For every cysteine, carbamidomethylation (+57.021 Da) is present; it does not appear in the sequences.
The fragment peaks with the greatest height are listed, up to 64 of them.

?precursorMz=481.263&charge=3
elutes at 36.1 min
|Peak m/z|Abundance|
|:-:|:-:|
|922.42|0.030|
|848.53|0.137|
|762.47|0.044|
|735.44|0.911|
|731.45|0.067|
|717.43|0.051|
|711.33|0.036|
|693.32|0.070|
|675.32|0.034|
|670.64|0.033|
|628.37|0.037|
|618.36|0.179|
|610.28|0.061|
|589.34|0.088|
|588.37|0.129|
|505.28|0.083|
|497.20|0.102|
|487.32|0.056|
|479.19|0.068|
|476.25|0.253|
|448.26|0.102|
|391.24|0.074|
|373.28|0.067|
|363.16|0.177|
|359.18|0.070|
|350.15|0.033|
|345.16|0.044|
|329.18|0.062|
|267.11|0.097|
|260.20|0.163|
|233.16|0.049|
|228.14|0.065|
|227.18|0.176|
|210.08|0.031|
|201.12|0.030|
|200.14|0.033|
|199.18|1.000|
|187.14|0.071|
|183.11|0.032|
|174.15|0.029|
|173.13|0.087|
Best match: EHTEITILNMLK
ID confidence: 99%
Elemental formula: C63H108N16O20S | Monoisotopic mass: 1440.7647 Da | Cleavages seen: 8 of 11 | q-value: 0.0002 | Order taken from the database: E1-H2, T3-E4, L11-K12
Fragment ions: 260.20 (y2) | 267.11 (b2) | 350.15 (b3-H2O) | 359.18 (internal LNM) | 391.24 (y3) | 479.19 (b4-H2O) | 497.20 (b4) | 505.28 (y4) | 610.28 (b5) | 618.36 (y5) | 693.32 (b6-H2O) | 711.33 (b6) | 731.45 (y6)

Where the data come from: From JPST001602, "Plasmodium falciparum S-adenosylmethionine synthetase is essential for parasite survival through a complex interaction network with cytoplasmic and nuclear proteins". Conditions of this sample: organism: Plasmodium falciparum; strain: NF54; extract: streptavidin pull-down of biotinylated proteins; method: nanoLC-MS/MS Orbitrap Exploris 480 DDA positive mode. The sample was digested using trypsin. Ion dissociation was performed by HCD.